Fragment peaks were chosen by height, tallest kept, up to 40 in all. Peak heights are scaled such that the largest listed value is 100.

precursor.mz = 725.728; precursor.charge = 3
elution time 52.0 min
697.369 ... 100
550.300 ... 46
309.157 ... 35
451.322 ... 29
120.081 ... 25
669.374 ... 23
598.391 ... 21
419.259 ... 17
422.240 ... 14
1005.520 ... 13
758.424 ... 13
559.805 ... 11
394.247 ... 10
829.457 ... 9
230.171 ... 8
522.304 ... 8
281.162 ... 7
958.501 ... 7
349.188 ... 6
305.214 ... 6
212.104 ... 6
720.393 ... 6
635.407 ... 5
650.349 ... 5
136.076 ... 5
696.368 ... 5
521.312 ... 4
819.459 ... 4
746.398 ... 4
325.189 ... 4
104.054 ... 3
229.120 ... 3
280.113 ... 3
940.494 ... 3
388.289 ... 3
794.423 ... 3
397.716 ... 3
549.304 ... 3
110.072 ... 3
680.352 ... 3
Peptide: (tmtpro)-NMFPPNLVEAC(cam)FK(tmtpro) (0.99)
Modified residues: a TMTpro tag on the N-terminus, carbamidomethylation on C11 and a TMTpro tag on K13
Molecular formula: C87[13C]14H157N19[15N]4O25S2
Monoisotopic mass: 2174.1513 Da
Share of listed intensity explained: 82%
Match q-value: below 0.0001
Measured neutral mass: 2174.162 Da
Order taken from the database: P5-N6, L7-V8
Peak labels:
m/z 104.054: imm(M)
m/z 120.081: imm(F)
m/z 212.104: internal-PN
m/z 229.120: internal-VE
m/z 305.214: tag ion
m/z 309.157: internal-PPN
m/z 325.189: internal-PNL
m/z 419.259: b1+
m/z 422.240: internal-PPNL
m/z 451.322: y1+
m/z 521.312: internal-PPNLV
m/z 522.304: a2+
m/z 550.300: b2+
m/z 598.391: y2+
m/z 650.349: internal-PPNLVE
m/z 669.374: a3+
m/z 697.369: b3+
m/z 758.424: y3+
m/z 794.423: b4+
m/z 829.457: y4+
m/z 940.494: y5-H2O+
m/z 958.501: y5+
m/z 1005.520: b6+

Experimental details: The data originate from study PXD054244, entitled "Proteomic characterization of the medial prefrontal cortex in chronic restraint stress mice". The sample analysed here came from Mus musculus. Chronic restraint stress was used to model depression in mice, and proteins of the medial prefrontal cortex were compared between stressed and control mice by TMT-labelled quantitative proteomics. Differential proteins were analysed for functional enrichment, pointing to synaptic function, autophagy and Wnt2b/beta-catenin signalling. Sample conditions: material: medial prefrontal cortex. Protease: trypsin. Instrument of acquisition: Orbitrap Fusion Lumos.